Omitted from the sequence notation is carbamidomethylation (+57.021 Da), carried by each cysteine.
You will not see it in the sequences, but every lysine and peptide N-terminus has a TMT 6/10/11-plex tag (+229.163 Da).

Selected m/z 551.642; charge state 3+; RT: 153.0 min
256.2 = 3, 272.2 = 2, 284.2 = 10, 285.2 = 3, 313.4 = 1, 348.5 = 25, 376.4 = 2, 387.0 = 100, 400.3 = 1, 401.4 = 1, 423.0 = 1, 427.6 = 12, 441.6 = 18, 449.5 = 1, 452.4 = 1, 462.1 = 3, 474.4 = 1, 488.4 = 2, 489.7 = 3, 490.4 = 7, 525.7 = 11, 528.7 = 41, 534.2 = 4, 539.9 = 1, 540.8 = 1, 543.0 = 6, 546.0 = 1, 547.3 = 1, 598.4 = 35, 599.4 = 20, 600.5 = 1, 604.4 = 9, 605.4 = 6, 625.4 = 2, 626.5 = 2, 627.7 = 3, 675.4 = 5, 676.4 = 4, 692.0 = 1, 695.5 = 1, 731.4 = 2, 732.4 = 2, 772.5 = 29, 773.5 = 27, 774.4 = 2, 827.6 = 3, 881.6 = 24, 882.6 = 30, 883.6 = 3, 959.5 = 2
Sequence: TGPLPWPAGFQPR (99%)
Chemical formula: C76[13C]4H118N19[15N]O18
Backbone bonds with an ion: 5 of 12
Protein match: Lethal(2) giant larvae protein homolog 1 (LLGL1, Q15334)
Position in protein: 578-590
Protein's organism: Homo sapiens
Neutral mass: 1651.904 Da
Annotation: b5++ 348.5; y7++ 387.0; b6++ 441.6; b8++ 525.7; y9++ 528.7; b4 598.4; y5 604.4; y6 675.4; y7 772.5; b6 881.6

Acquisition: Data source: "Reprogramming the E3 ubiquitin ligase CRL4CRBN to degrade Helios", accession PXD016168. Taxonomy: Homo sapiens. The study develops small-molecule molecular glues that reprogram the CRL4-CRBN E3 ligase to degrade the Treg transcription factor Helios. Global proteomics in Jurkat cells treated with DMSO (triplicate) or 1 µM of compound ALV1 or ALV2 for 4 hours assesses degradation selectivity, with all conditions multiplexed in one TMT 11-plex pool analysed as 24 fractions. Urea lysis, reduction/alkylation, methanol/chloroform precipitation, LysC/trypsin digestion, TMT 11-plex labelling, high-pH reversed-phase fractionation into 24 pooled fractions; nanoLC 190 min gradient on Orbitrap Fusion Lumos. Experimental condition: run type: fraction series; strain: Jurkat; material: cells; health: T-cell acute lymphoblastic leukemia cell line; time: 4 hours; tmt channels: vehicle (DMSO) x3, ALV1 1 µM, ALV2 1 µM; fraction: 23. The peptides result from digestion with trypsin. Fragmentation by CID; spectra measured on Orbitrap Fusion Lumos. Fragment masses are of low resolution, good to about 0.5 m/z.